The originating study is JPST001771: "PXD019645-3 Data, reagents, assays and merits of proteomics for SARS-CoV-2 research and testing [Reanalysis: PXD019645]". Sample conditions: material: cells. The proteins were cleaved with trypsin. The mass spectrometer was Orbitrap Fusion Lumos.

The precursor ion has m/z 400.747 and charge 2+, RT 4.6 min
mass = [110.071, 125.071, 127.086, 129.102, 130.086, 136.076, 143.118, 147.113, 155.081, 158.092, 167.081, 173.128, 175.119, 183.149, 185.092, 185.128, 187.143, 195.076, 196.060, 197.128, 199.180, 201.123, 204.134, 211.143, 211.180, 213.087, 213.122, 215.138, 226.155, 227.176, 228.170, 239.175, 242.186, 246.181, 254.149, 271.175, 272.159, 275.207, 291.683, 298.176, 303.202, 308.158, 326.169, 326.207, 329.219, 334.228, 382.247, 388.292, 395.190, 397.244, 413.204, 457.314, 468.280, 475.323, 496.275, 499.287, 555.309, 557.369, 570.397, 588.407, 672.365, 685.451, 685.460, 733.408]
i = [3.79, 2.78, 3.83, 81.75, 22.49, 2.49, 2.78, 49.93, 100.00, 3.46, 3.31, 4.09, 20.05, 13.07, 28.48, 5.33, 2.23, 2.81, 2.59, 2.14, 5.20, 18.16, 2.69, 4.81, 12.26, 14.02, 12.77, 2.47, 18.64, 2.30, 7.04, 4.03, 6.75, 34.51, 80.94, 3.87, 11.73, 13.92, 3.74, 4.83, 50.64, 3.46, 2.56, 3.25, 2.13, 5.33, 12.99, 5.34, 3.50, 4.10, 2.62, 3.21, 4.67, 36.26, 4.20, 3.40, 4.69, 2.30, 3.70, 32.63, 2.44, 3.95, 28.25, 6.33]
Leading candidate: DPLSLKK [99%]
Modifications: none | Backbone bonds with an ion: 6 of 6 | Measured neutral mass: 799.479 Da | Order taken from the database: none
Peaks accounted for: 129.102 = y1-H2O, 147.113 = y1, 475.323 = y4, 588.407 = y5, 185.092 = a2, 685.460 = y6, 130.086 = y1-NH3, 213.087 = b2, 275.207 = y2, 388.292 = y3, 334.228 = y6-H2O(2+), 298.176 = a3, 570.397 = y5-H2O, 395.190 = b4-H2O, 308.158 = b3-H2O, 457.314 = y4-H2O, 195.076 = b2-H2O, 413.204 = b4, 326.169 = b3, 329.219 = SLK internal